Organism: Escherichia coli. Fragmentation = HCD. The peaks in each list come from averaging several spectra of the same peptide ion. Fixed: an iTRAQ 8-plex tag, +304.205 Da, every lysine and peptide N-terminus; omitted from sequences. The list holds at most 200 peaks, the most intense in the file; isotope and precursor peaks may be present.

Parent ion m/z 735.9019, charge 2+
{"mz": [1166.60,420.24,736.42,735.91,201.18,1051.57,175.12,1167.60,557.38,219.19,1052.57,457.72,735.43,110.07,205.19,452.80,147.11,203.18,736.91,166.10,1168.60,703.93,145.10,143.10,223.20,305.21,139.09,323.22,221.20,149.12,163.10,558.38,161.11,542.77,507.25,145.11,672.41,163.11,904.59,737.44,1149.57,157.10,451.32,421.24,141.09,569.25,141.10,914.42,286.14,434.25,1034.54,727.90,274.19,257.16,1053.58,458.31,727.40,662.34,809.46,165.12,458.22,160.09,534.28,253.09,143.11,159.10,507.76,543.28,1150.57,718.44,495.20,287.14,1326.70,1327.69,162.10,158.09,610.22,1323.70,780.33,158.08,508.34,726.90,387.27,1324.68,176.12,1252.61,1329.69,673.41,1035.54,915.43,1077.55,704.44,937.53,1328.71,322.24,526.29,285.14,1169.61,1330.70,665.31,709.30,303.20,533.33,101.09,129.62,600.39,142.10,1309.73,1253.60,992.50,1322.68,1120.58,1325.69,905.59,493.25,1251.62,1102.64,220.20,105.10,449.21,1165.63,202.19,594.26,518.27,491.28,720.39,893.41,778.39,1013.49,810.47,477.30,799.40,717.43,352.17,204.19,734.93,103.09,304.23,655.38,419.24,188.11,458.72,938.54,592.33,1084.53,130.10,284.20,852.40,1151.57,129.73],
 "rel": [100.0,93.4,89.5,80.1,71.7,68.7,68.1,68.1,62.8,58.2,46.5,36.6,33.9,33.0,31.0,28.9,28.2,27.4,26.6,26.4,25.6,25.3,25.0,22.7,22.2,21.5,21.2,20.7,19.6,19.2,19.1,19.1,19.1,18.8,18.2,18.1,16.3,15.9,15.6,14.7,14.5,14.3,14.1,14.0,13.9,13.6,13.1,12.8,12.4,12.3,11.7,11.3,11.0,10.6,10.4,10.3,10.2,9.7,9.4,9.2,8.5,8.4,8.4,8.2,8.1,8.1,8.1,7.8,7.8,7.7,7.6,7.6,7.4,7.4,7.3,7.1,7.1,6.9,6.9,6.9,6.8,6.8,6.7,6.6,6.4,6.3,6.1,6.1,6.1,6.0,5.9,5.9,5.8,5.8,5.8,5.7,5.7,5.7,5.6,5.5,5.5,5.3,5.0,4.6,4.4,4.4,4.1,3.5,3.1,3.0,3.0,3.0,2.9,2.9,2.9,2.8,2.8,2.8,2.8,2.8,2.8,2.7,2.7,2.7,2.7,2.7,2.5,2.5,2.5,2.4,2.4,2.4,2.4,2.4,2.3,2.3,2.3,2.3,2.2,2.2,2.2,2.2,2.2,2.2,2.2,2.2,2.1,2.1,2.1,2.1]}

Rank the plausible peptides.
N(+0.98)NQHDVAIVR (99%)

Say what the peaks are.
  110.07 imm. H
  158.09 y1-NH3
  175.12 y1
  257.16 y2-NH3
  274.19 y2
  284.20 int(VAI)
  286.14 int(DVA)
  305.21 tag ion
  352.17 int(HDV)
  387.27 y3
  420.24 b1
  421.24 b1 M+1
  449.21 b5-NH3++
  457.72 b5++
  458.22 b5++ M+1
  458.31 y4
  458.72 b5++ M+2
  495.20 int(NQHD)
  507.25 b6++
  507.76 b6++ M+1
  526.29 y9++
  534.28 b2
  542.77 b7++
  543.28 b7++ M+1
  557.38 y5
  558.38 y5 M+1
  655.38 y6-NH3
  662.34 b3
  672.41 y6
  673.41 y6 M+1
  726.90 precursor-H2O++
  727.40 precursor-NH3++
  727.90 precursor-NH3++ M+1
  735.91 precursor++
  799.40 b4
  809.46 y7
  810.47 y7 M+1
  914.42 b5
  915.43 b5 M+1
  937.53 y8
  938.54 y8 M+1
  1013.49 b6
  1034.54 y9-NH3
  1035.54 y9-NH3 M+1
  1051.57 y9
  1052.57 y9 M+1
  1053.58 y9 M+2
  1084.53 b7

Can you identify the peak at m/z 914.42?
The peak at m/z 914.42 belongs to b5, i.e. the first 5 residues (NNQHD), charge 1+.

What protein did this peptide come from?
2-oxoglutarate dehydrogenase E1 component (sucA, P0AFG3), residues 835 to 844.